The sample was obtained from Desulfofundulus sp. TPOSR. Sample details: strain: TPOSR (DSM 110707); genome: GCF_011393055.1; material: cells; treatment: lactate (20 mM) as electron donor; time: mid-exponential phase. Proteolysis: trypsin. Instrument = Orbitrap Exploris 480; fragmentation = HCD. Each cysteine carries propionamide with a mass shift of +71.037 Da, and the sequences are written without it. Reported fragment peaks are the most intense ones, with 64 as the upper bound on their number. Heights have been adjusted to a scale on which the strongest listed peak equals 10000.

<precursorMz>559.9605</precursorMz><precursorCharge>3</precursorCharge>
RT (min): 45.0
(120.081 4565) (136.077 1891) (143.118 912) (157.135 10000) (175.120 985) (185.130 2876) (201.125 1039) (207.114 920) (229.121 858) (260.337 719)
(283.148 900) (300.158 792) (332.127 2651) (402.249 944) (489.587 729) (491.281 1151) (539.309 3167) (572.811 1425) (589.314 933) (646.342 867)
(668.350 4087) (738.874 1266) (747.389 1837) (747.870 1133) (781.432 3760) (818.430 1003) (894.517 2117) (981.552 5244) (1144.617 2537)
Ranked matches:
#1 ALDSFYSLLEHLNR (0.99)
Bonds covered: 11 of 13
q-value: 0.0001
Neutral mass: 1676.860 Da
Peak identities:
157.135	a2
981.552	y8
120.081	Imm-F
668.350	y5
781.432	y6
539.309	y4
185.130	b2
1144.617	y9
894.517	y7
136.077	Imm-Y
572.811	y9²⁺
491.281	y8²⁺
201.125	int SL
175.120	y1
402.249	y3
646.342	y10²⁺
229.121	int LD
300.158	b3